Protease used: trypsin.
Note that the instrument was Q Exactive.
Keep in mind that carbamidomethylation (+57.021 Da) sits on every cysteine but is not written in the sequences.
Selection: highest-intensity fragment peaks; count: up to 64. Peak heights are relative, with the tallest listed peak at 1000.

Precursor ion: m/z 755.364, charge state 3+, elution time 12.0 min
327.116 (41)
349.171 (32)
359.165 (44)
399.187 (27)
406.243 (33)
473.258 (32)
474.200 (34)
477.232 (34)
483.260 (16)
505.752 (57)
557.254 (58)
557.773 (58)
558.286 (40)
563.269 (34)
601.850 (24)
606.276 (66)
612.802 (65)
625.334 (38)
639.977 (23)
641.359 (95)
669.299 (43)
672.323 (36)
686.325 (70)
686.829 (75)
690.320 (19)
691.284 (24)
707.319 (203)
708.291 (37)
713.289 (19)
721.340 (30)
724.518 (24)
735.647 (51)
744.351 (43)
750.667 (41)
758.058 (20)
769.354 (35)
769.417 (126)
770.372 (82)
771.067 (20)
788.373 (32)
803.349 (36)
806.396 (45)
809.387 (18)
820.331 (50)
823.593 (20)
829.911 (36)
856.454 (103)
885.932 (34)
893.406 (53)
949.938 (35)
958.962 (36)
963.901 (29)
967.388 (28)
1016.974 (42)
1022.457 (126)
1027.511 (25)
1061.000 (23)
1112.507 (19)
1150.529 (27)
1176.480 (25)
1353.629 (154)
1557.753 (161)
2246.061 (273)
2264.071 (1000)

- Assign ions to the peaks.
  m/z 2264.071: precursor
m/z 707.319: y6
m/z 1557.753: b15
m/z 1353.629: b13-H2O
m/z 1022.457: y9
m/z 769.417: b7
m/z 856.454: b8
m/z 641.359: b6
m/z 770.372: b15-H2O++
m/z 686.829: b13++ M+1
m/z 686.325: b13++
m/z 606.276: y5
m/z 612.802: b12-H2O++
m/z 557.773: b11++
m/z 505.752: b10-NH3++
m/z 893.406: y8
m/z 806.396: y7
m/z 829.911: b16++
m/z 803.349: y15-H2O++
m/z 949.938: b18-NH3++
m/z 477.232: y4
m/z 349.171: y3
m/z 788.373: y7-H2O
m/z 721.340: b14-NH3++
m/z 1150.529: y10
m/z 1027.511: b10

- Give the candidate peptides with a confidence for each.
  KVDNALQSGNSQESVTEQDSK
ID confidence: 0.99

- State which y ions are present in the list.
  y3, y4, y5, y6, y7, y8, y9 and y10.

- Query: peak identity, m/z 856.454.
  m/z 856.454, ion b8, the first 8 residues (KVDNALQS), charge 1+.